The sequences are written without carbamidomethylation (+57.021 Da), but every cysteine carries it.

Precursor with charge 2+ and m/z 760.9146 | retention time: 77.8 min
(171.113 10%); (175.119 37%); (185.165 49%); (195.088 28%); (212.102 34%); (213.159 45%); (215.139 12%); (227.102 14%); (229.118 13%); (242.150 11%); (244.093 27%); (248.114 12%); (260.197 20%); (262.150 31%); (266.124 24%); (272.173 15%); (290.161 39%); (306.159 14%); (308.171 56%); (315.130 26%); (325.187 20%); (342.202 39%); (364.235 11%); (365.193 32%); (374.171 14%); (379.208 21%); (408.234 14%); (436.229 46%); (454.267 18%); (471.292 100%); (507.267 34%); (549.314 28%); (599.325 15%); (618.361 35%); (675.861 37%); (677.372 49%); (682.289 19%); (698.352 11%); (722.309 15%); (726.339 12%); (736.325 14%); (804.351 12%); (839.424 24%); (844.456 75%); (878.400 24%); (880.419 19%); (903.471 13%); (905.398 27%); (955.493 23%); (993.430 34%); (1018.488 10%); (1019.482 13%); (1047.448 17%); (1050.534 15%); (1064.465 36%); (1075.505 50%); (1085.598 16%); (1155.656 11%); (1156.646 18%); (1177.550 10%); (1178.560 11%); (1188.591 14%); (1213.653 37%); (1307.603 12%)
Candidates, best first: {"AVHGALQPEFPNLK": "confident, 99%"}
Modifications: none
Formula: C70H109N19O19
Monoisotopic mass: 1519.8147 Da
Matched intensity: 53%
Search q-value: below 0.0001
Marked peaks: b2 (171.113); HG internal (195.088); PN internal (212.102); PE internal (227.102); LQ internal (242.150); y2 (260.197); HGA internal (266.124); b3-H2O (290.161); b3 (308.171); PNL internal (325.187); b4 (365.193); PEF internal (374.171); HGAL internal (379.208); a5 (408.234); b5 (436.229); y4-NH3 (454.267); y4 (471.292); b6 (549.314); y5 (618.361); y12 2+ (675.861); b7 (677.372); PEFPNL internal (698.352); y7 (844.456); b9 (903.471); y8-NH3 (955.493); b10 (1050.534); y9 (1085.598); y10 (1156.646); y11 (1213.653)
Probably mixed in: SSSALGLTYTYDSR [z=2] - y1 (175.119); y2 (262.150); y6 (804.351); y7 (905.398); y8 (1018.488); y9 (1075.505); y10 (1188.591)

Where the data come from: The study covers Alteromonas macleodii and Ruegeria pomeroyi DSS-3. Sample conditions: strain: DSS-3; material: cells; medium: glucose + acetate. Enzymatic digestion was performed using trypsin. Measured on Orbitrap Fusion.